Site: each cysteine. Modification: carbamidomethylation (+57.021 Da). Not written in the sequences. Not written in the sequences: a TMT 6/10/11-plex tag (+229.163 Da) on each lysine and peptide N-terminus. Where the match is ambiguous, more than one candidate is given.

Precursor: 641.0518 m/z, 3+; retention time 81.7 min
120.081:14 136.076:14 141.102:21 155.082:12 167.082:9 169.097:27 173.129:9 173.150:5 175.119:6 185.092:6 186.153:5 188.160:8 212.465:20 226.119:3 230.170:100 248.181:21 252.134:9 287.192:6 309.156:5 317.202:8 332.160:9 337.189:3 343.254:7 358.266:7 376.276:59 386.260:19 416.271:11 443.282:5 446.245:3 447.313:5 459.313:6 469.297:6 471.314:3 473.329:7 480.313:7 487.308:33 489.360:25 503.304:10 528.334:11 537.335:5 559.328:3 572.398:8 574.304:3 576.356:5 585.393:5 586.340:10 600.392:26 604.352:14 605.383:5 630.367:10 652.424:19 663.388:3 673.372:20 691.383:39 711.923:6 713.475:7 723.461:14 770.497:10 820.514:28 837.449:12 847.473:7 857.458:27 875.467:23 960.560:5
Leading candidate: SVSTSPSILPAYLK
Reliability: 99%
Mods: only the fixed ones | Formula: C83[13C]8H151N17[15N]2O25 | Theoretical neutral mass: 1920.1338 Da | Bond coverage: 11 of 13 | Protein's organism: Mus musculus | Neutral mass: 1920.134 Da | Residues whose order the peaks leave open: P6-S7
Fragment annotation:
120.081 14 none
136.076 14 immonium Y
141.102 21 none
155.082 12 none
167.082 9 none
169.097 27 none
173.129 9 none
173.150 5 none
175.119 6 none
185.092 6 none
186.153 5 none
188.160 8 none
212.465 20 none
226.119 3 none
230.170 100 tag ion
248.181 21 none
252.134 9 none
287.192 6 none
309.156 5 none
317.202 8 b1+
332.160 9 internal PAY
337.189 3 none
343.254 7 none
358.266 7 y1-H2O+
376.276 59 y1+
386.260 19 none
416.271 11 b2+
443.282 5 none
446.245 3 none
447.313 5 none
459.313 6 none
469.297 6 none
471.314 3 none
473.329 7 none
480.313 7 none
487.308 33 none
489.360 25 y2+
503.304 10 b3+
528.334 11 none
537.335 5 none
559.328 3 none
572.398 8 none
574.304 3 none
576.356 5 a4+
585.393 5 none
586.340 10 b4-H2O+
600.392 26 none
604.352 14 b4+
605.383 5 none
630.367 10 none
652.424 19 y3+
663.388 3 a5+
673.372 20 b5-H2O+
691.383 39 b5+
711.923 6 none
713.475 7 none
723.461 14 y4+
770.497 10 none
820.514 28 y5+
837.449 12 none
847.473 7 a7+
857.458 27 b7-H2O+
875.467 23 b7+
960.560 5 none

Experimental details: Sample: Mus musculus. The sample: material: liver. The digesting enzyme was trypsin. Tandem mass spectra were obtained on Q Exactive HF.